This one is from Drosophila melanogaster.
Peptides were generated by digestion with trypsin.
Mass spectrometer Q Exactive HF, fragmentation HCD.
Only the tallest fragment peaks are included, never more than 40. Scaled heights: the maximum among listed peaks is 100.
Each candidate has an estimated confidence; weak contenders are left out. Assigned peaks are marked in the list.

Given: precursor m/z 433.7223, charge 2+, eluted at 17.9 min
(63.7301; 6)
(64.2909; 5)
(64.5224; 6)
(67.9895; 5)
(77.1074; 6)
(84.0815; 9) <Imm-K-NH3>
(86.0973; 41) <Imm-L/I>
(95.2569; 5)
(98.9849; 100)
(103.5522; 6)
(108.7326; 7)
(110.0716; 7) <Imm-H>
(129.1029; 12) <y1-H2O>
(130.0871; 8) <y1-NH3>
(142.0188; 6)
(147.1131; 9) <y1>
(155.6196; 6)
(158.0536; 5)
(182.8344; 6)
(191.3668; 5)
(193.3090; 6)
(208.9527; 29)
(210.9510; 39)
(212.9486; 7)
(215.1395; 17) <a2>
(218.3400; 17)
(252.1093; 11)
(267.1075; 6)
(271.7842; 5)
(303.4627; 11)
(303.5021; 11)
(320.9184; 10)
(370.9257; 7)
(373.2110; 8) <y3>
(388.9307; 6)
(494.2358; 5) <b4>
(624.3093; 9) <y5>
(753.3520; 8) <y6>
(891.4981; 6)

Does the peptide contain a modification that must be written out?
Negative.

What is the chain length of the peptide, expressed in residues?
Residues: 7.

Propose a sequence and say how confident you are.
IEHNPEK (0.95)

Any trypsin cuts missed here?
Count: 0.